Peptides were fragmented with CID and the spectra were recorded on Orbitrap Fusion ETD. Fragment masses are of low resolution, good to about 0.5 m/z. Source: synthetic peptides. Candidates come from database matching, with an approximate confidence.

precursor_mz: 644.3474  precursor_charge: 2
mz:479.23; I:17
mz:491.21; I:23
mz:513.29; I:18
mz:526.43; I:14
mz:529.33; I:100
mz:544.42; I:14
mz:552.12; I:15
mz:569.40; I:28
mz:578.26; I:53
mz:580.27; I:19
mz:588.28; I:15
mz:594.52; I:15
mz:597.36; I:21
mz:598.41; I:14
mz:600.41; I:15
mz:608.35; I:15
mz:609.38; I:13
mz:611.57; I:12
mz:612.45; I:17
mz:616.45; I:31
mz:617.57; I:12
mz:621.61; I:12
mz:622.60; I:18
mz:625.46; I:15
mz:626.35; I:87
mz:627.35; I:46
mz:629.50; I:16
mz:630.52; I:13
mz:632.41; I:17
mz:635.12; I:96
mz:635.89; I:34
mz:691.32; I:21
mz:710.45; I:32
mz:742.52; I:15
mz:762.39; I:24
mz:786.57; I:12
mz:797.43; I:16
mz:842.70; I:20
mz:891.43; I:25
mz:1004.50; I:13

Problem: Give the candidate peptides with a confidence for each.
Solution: LAVLEALSDSNR
Certainty: very strong
Not ruled out: none in contention

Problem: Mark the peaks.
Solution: y4 at 491.21; y5 +S at 578.26; y6 +L at 691.32; y7 +A at 762.39; y8 +E at 891.43; y9 +L at 1004.50; b5 at 526.43; b6 +A at 597.36; b7 +L at 710.45; b8 +S at 797.43; a6 at 569.40; prec-H2O++ at 635.12

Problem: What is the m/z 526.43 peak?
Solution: The peak at m/z 526.43 is the ion b5, which here means the first 5 residues (LAVLE), charge 1+.

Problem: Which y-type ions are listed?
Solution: y4, y5, y6, y7, y8 and y9.

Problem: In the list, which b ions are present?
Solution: b5, b6, b7 and b8.